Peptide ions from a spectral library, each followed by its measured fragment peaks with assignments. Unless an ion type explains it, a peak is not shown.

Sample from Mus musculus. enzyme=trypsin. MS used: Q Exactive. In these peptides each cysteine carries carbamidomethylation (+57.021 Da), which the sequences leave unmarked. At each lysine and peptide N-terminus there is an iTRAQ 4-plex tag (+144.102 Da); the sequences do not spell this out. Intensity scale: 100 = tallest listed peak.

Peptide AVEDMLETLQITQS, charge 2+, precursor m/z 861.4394
101.071	5	Q immonium
187.144	10	int(TL-CO)
197.128	8	int(TL-H2O)
214.154	6	int(LQ-CO)
215.139	7	int(TL)
216.098	22	y2-H2O
216.146	9	b1
217.082	16	y2-NH3
230.113	20	int(TQ)
234.108	6	y2
242.150	9	int(LQ)
243.134	5	int(LE)
315.214	13	b2
317.145	8	y3-H2O
318.129	6	y3-NH3
325.186	9	int(TLQ-H2O)
343.196	5	int(TLQ)
444.257	15	b3
558.282	5	y5-H2O
559.284	100	b4
662.332	10	a5
690.325	100	b5
775.414	5	a6
803.409	52	b6
932.449	37	b7
1015.488	43	b8-H2O
1033.498	17	b8
Probability correct: 0.99

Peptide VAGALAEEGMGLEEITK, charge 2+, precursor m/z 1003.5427
145.109	40	intact tag
201.087	6	int(AE)
216.183	13	a1
244.178	19	b1
259.092	5	int(EE)
291.214	43	y1
315.215	4	b2
372.236	50	b3
392.262	38	y2
415.279	29	a4
443.273	100	b4
505.346	17	y3
528.362	7	a5
556.358	38	b5
616.379	6	y4-H2O
627.396	14	b6
634.390	10	y4
756.436	16	b7
763.435	8	y5
933.540	9	y7
942.500	9	b9
1064.585	7	y8
1121.593	9	y9
1130.563	5	b11
Probability correct: 0.99

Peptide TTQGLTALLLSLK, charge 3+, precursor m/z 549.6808
145.108	27	intact tag
199.180	10	int(LL-CO)
227.175	7	int(LL)
291.214	100	y1
404.299	46	y2
475.263	14	b3
491.331	86	y3
532.288	37	b4
604.414	54	y4
617.376	10	a5
645.369	32	b5
717.501	19	y5
728.406	53	b6-H2O
746.418	23	b6
799.442	42	b7-H2O
817.453	54	b7
930.537	30	b8
Probability correct: 0.99